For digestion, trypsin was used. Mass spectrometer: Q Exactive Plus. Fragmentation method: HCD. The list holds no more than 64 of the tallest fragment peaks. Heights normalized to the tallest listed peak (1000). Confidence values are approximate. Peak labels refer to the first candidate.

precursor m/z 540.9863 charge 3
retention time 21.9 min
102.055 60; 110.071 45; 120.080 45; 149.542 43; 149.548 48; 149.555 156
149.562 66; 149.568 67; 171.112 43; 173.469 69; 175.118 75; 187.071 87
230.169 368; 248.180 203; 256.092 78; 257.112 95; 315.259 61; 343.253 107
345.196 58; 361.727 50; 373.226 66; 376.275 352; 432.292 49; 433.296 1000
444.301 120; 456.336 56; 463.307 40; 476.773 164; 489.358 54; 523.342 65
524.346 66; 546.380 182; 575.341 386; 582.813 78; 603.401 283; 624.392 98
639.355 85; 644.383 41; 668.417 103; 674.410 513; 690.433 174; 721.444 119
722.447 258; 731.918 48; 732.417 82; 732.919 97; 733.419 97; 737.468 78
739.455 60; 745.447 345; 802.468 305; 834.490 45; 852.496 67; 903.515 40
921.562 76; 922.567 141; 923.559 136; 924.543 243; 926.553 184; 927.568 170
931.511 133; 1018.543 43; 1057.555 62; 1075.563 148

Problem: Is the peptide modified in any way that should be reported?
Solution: Yes. On the peptide: a TMT 6/10/11-plex tag on the N-terminus and a TMT 6/10/11-plex tag on K12.

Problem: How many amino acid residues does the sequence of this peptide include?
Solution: Residues: 12.

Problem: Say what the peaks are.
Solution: {"y2": 433.296, "b4": 674.410, "b3": 575.341, "intact tag": 230.169, "y1": 376.275, "b5": 745.447, "b6": 802.468, "y4": 603.401, "y3": 546.380, "y5": 690.433, "b9": 1075.563, "b7": 931.511, "b2": 444.301, "internal GE": 187.071, "b9-H2O": 1057.555, "immonium E": 102.055, "internal VA": 171.112, "b8": 1018.543, "a7": 903.515}

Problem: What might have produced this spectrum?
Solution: (+229.16)-TIMVAGESGLGK(+229.16)
How sure: good

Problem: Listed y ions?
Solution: y1, y2, y3, y4 and y5.

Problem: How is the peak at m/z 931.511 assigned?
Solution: The signal at m/z 931.511 is annotated b7: the first 7 residues (TIMVAGE), charge 1+.

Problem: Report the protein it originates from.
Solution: Putative GTP binding protein (CTHT_0061230, G0SF92, Chaetomium thermophilum), residues 33 to 44.

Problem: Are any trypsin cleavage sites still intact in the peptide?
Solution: Count: 0.